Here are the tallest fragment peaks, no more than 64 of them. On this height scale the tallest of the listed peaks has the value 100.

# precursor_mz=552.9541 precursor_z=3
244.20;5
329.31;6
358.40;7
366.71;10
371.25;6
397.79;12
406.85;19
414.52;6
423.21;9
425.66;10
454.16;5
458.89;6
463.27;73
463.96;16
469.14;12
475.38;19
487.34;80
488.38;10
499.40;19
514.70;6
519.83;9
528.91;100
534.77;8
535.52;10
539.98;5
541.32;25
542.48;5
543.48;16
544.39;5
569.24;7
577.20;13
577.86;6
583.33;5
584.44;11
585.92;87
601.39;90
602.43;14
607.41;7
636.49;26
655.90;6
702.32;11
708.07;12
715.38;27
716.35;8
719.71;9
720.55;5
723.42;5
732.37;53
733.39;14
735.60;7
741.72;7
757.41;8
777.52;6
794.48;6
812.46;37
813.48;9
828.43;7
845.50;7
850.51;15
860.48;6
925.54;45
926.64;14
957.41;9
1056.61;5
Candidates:
* RPITADSALMNPNTR, 90%
Mods: none
Chemical formula: C68H117N23O23S
Matched intensity: 70%
Bond coverage: 6 of 14
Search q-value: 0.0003
Measured neutral mass: 1655.840 Da
Ions assigned:
| m/z | ion |
|---|---|
| 487.34 | y_4+ |
| 244.20 | y_4++ |
| 601.39 | y_5+ |
| 732.37 | y_6+ |
| 366.71 | y_6++ |
| 845.50 | y_7+ |
| 423.21 | y_7++ |
| 458.89 | y_8++ |
| 702.32 | y_13++ |
| 371.25 | b_7++ |
| 812.46 | b_8+ |
| 406.85 | b_8++ |
| 925.54 | b_9+ |
| 463.27 | b_9++ |
| 1056.61 | b_10+ |
| 528.91 | b_10++ |
| 585.92 | b_11++ |
| 583.33 | y_5-H2O+ |
| 715.38 | y_6-NH3+ |
| 828.43 | y_7-NH3+ |
| 723.42 | b_7-H2O+ |
| 794.48 | b_8-H2O+ |
| 397.79 | b_8-H2O++ |
| 519.83 | b_10-H2O++ |
| 488.38 | y_4+ iso1 |
| 602.43 | y_5+ iso1 |
| 716.35 | y_6-NH3+ iso1 |
| 733.39 | y_6+ iso1 |
| 813.48 | b_8+ iso1 |
| 926.64 | b_9+ iso1 |

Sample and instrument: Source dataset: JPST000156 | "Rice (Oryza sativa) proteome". This sample is of Oryza sativa origin. The sample: material: undifferentiated cultured cells; extract: tryptic digest. Digestion protease: trypsin. Which instrument? LTQ Orbitrap. Low-resolution MS/MS; allow 0.5 m/z on fragment masses.